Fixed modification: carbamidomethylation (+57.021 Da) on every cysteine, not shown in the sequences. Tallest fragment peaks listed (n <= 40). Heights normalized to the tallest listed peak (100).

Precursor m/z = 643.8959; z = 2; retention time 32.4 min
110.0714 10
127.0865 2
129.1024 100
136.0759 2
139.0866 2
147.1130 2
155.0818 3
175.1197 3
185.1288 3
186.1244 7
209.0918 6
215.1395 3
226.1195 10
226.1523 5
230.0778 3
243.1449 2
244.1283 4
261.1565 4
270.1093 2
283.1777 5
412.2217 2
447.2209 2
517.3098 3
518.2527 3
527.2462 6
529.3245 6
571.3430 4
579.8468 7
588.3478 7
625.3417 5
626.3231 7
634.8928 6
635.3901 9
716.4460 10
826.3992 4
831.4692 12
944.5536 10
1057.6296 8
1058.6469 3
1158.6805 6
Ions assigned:
y1: 175.1197
y4: 517.3098
y5: 588.3478
y6: 716.4460
y7: 831.4692
y8: 944.5536
y9: 1057.6296
y9^2+: 529.3245
y10: 1158.6805
y10^2+: 579.8468
b5: 571.3430
prec-H2O^2+: 634.8928
prec-NH3^2+: 635.3901
Potential peptides:
  KTLLDKALTQR (confidence 99%)
Modifications: none | Calculated mass: 1285.7718 Da | Error: +4.2 ppm | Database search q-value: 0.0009 | Source protein: Anaphase-promoting complex subunit 7 (ANAPC7, Q9UJX3) | Residues: 428-438 | Order taken from the database: L8-Q10

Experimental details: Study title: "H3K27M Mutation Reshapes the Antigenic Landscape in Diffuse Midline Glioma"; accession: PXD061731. Biological source: Homo sapiens. Recorded for this sample: strain: BT245; material: cells; genotype: H3K27M mutant (parental); health: diffuse midline glioma, H3K27-altered; treatment: untreated; medium: tumour stem medium; extract: HLA class I immunoprecipitation (W6/32). Note that the peptides were measured with no protease digestion. Measured on Orbitrap Exploris 480 (HCD).